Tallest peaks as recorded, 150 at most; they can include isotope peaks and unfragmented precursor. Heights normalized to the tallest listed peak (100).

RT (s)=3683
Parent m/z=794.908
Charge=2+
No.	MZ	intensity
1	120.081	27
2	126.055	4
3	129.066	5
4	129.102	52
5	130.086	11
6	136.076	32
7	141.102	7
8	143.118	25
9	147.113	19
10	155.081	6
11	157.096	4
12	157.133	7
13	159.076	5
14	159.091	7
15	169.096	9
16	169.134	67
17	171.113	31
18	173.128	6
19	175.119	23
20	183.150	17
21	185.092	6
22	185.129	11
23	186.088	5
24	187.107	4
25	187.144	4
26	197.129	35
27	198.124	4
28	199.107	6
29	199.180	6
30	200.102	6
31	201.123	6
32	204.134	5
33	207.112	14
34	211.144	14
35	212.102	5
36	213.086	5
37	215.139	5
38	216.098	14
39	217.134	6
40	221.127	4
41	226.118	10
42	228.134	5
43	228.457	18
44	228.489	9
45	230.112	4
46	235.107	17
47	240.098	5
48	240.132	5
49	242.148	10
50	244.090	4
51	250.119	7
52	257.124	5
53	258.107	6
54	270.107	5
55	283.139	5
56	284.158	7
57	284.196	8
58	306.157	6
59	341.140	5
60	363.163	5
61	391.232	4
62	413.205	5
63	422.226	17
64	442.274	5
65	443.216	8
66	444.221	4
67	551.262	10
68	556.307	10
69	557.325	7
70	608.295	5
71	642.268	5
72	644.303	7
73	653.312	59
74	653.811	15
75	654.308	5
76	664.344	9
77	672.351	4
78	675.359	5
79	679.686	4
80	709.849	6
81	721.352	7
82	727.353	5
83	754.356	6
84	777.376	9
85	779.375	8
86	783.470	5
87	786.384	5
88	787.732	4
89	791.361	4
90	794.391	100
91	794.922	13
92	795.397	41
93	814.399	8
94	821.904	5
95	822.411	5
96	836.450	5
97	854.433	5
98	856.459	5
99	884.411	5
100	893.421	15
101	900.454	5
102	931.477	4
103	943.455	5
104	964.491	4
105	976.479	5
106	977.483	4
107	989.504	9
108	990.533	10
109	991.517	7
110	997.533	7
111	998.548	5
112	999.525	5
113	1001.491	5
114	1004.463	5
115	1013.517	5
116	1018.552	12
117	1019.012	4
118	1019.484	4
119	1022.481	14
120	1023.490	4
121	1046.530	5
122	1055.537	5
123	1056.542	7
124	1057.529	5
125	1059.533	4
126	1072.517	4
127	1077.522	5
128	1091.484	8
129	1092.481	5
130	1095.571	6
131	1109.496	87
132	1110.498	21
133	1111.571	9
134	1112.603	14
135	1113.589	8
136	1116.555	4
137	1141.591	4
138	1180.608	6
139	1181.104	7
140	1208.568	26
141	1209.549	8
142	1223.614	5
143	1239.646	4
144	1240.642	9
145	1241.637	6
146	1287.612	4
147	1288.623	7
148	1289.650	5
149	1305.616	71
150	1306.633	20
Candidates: {"GLLPVSENDLESTSK": "firm, 99%"}
Mods: none
Molecular formula: C67H113N17O27
Calculated mass: 1587.7992 Da
Residues whose order the peaks leave open: G1-L2, S12-S14
Peaks accounted for:
- y1-H2O, 129.10
- y1-NH3, 130.09
- a2, 143.12
- y1, 147.11
- b2, 171.11
- internal PVS, 284.16
- b3, 284.20
- internal PVSE, 413.21
- y4, 422.23
- y5, 551.26
- internal PVSEND, 642.27
- y12-H2O++, 644.30
- y12++, 653.31
- y12++ isotope, 653.81
- y12++ 2nd isotope, 654.31
- y6, 664.34
- y13++, 709.85
- y7, 779.38
- precursor-NH3++, 786.38
- y8, 893.42
- y9-H2O, 1004.46
- y9, 1022.48
- y9 isotope, 1023.49
- y10-H2O, 1091.48
- y10-H2O isotope, 1092.48
- y10, 1109.50
- y10 isotope, 1110.50
- y11, 1208.57
- y12-H2O, 1287.61
- y12, 1305.62

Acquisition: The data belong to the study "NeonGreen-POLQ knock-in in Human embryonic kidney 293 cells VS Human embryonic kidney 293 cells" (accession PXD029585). The sample was prepared from Homo sapiens. Recorded for this sample: strain: HEK-293T; material: nuclear extract; extract: mNeonGreen-Trap immunoprecipitation. Protein digestion was performed with trypsin. Mass spectrometer: Orbitrap Exploris 480. Fragmentation method: HCD.